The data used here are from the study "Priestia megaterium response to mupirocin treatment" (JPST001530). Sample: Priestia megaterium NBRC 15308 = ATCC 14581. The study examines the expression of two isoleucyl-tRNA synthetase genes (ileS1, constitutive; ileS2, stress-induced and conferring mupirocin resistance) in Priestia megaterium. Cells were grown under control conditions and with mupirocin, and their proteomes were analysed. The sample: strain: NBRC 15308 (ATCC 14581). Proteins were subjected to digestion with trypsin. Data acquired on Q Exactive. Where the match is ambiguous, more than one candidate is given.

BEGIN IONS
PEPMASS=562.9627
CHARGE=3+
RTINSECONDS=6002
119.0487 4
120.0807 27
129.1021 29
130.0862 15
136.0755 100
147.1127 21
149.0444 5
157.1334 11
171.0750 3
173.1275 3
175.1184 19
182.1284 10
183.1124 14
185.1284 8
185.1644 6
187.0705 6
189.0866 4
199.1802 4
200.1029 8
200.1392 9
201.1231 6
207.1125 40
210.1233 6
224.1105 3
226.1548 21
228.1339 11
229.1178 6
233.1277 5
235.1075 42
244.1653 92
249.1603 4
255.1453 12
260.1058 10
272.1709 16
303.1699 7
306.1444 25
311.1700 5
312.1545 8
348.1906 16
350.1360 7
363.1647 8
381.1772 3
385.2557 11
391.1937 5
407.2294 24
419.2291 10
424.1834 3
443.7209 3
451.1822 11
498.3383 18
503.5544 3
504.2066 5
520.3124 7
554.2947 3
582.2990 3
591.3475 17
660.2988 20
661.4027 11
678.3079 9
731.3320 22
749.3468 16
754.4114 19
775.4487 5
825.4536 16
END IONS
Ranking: {"QVTSFDAIAYALYPK": 0.99}
Mods: none; Calculated monoisotopic mass: 1685.8665 Da; Error: -0.1 ppm; Explained intensity: 78%; Cleavages seen: 10 of 14; Source protein: Pyruvate carboxylase (pyc, A0A0B6AIT7); Residues: 971-985; Protein's organism: Priestia megaterium
Ion assignments: 120.0807 is F immonium; 129.1021 is y1-H2O; 130.0862 is y1-NH3; 136.0755 is Y immonium; 147.1127 is y1; 157.1334 is internal AI-CO; 171.0750 is internal TS-H2O; 173.1275 is internal VT-CO; 183.1124 is internal VT-H2O; 185.1284 is internal AI; 187.0705 is internal DA; 189.0866 is internal TS; 200.1392 is a2; 201.1231 is internal VT; 207.1125 is internal SF-CO; 210.1233 is b2-H2O; 226.1548 is y2-H2O; 228.1339 is b2; 235.1075 is internal SF; 244.1653 is y2; 306.1444 is internal AYA; 311.1700 is b3-H2O; 312.1545 is b3-NH3; 348.1906 is internal IAY; 350.1360 is internal SFD; 407.2294 is y3; 419.2291 is internal AIAY; 451.1822 is internal TSFD; 520.3124 is y4; 554.2947 is y10-NH3++; 591.3475 is y5; 660.2988 is b6-H2O; 678.3079 is b6; 731.3320 is b7-H2O; 749.3468 is b7; 754.4114 is y6; 825.4536 is y7
Probably mixed in: MQVELAQLNYLLPR, charge 3, m/z 563.31; its peaks: 175.1184 is y1; 260.1058 is b2; 272.1709 is y2; 385.2557 is y3; 498.3383 is y4; 661.4027 is y5; 775.4487 is y6